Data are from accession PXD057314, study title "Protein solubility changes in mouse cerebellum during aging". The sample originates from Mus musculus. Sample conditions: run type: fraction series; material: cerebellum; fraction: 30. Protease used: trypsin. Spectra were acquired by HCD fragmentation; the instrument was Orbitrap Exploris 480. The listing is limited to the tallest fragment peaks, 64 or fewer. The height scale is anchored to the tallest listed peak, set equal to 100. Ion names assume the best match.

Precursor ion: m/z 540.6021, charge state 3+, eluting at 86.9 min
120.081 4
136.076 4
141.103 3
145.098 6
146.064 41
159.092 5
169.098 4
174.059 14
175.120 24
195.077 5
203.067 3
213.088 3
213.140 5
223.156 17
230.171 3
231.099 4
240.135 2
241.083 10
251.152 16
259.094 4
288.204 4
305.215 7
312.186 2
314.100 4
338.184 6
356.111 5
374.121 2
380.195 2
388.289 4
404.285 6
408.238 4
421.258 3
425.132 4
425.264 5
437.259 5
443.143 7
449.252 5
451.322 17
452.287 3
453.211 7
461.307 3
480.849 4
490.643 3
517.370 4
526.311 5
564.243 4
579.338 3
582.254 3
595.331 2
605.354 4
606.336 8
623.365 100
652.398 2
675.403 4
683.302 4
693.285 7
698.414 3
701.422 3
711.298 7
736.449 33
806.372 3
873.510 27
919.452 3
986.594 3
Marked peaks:
a(1) 146.064
b(1) 174.059
y(1) 175.120
internal-DS 203.067
internal-IH-CO 223.156
internal-EE-CO 231.099
internal-EE-H2O 241.083
internal-IH 251.152
internal-EE 259.094
y(2) 288.204
y(5) 2+ 312.186
internal-SIH 338.184
internal-EED-H2O 356.111
internal-EED 374.121
y(3)-NH3 408.238
y(3) 425.264
y(7) 2+ 437.259
internal-HLPT 449.252
internal-DSIH 453.211
y(4) 526.311
y(5)-H2O 605.354
y(5)-NH3 606.336
y(5) 623.365
y(6) 736.449
y(7) 873.510
y(8) 986.594
Match: [+42.0106]-MEEDSIHLPTHLR - almost certain
Calculated monoisotopic mass: 1618.7773 Da
Mass error: +4.4 ppm
Cleavages seen: 9 of 12
Protein match: Transcription factor ETV6 (Etv6, P97360)
Protein positions: 44-56
Protein's organism: Mus musculus
Precursor neutral mass: 1618.784 Da
Stretches of unproven order: E2-S5